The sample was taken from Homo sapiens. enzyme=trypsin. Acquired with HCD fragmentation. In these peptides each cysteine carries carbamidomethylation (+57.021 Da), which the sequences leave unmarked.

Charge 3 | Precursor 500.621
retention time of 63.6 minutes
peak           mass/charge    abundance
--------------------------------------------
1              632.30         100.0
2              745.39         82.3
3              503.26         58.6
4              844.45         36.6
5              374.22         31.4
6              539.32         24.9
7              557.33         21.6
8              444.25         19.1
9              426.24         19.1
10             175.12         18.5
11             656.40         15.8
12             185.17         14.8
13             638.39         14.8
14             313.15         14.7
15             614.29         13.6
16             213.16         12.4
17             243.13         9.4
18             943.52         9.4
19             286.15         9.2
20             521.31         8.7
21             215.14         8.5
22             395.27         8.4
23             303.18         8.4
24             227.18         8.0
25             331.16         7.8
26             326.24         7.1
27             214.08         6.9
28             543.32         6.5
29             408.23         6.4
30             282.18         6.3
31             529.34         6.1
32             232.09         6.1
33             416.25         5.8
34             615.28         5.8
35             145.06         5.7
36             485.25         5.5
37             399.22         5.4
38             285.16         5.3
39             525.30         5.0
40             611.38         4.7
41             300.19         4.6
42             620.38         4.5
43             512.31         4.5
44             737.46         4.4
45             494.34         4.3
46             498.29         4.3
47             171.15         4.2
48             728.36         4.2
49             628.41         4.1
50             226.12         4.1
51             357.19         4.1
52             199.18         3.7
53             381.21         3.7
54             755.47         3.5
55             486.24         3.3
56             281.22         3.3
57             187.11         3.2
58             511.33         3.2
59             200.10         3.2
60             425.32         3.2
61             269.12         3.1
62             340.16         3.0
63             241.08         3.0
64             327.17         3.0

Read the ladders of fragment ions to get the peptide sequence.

The 3+ precursor at m/z 500.621 corresponds to a neutral mass of 1498.841 Da.

For the y series, read from the C-terminus and start from water plus a proton (19.018):
y1 175.12: +156.10 = R
y2 303.18: +128.06 = Q
y3 374.22: +71.04 = A
y4 503.26: +129.04 = E
y5 632.30: +129.04 = E
y6 745.39: +113.09 = L/I
y7 844.45: +99.06 = V
y8 943.52: +99.07 = V
Beyond the last y ion, up to the whole peptide (MH+): 556.33 = residues left unassigned

Take a proton (1.007) as the start and read the b series from the N-terminus:
b2 145.06: +144.05 = perhaps G + S (order unknown)
b3 232.09: +87.03 = S
b4 331.16: +99.07 = V
b5 444.25: +113.09 = L/I
b6 557.33: +113.08 = L/I
b7 656.40: +99.07 = V
b8 755.47: +99.07 = V

These singly charged ions give only part of the sequence: [144.05 Da]SVLLVVLEEAQR. Leu and Ile weigh the same, so both are written L.

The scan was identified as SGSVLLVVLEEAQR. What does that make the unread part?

144.05 = SG (calculated 144.053)
Whole peptide: calculated 1498.836 Da, measured 1498.841.

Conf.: confident, 99%
Annotation: 145.06: b2, 175.12: y1, 185.17: int(VL-CO), 187.11: int(SV), 199.18: int(LL-CO), 200.10: int(AQ), 213.16: int(VL), 214.08: b3-H2O, 215.14: int(LE-CO), 227.18: int(LL), 232.09: b3, 243.13: int(LE), 282.18: int(SVL-H2O), 286.15: y2-NH3, 300.19: int(SVL), 303.18: y2, 313.15: b4-H2O, 326.24: int(VLL), 331.16: b4, 357.19: y3-NH3, 374.22: y3, 416.25: a5, 426.24: b5-H2O, 444.25: b5, 485.25: y4-H2O, 486.24: y4-NH3, 503.26: y4, 529.34: a6, 539.32: b6-H2O, 557.33: b6, 614.29: y5-H2O, 628.41: a7, 632.30: y5, 638.39: b7-H2O, 656.40: b7, 728.36: y6-NH3, 737.46: b8-H2O, 745.39: y6, 755.47: b8, 844.45: y7, 943.52: y8